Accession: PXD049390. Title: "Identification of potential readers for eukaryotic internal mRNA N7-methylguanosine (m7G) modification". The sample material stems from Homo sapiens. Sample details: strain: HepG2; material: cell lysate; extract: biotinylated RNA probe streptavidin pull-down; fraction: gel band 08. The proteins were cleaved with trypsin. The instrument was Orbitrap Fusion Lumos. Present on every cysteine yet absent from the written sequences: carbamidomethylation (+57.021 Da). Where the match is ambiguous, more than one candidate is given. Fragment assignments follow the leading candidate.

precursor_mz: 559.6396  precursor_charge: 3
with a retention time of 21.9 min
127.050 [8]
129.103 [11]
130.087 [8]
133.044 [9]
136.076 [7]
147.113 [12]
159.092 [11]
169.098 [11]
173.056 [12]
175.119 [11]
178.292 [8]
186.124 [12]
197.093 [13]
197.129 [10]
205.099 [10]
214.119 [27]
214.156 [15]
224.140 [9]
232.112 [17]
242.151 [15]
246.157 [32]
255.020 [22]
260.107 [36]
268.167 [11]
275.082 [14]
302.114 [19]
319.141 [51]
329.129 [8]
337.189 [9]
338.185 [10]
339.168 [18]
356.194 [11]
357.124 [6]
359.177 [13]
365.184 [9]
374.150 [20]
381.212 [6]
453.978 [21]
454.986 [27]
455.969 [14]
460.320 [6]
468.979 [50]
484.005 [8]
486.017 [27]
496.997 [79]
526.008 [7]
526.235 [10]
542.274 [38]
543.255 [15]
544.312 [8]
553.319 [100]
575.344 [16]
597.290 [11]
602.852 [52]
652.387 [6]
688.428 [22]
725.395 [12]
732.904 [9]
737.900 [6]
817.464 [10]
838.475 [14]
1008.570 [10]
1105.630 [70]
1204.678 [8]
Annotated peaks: y1 at 147.113, y3 at 381.212, y5 at 597.290, y7 at 838.475, y9 at 1008.570, y10 at 1105.630, y10²⁺ at 553.319, y11²⁺ at 602.852, y12²⁺ at 652.387, b2 at 214.119, b3 at 374.150, y1-H2O at 129.103, y1-NH3 at 130.087, y10-H2O²⁺ at 544.312, b2-NH3 at 197.093, b3-NH3 at 357.124, a2 at 186.124, int(PGI) at 268.167, int(CVV) at 359.177, imm(C(cam)) at 133.044
Top candidate: VNCVVPGIIKTDFSK
Assignment confidence: 0.99
Modifications: only the fixed ones
Mass error: +0.1 ppm
Intensity explained: 35%
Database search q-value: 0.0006
Protein: Dehydrogenase/reductase SDR family member 2, mitochondrial (DHRS2, Q13268)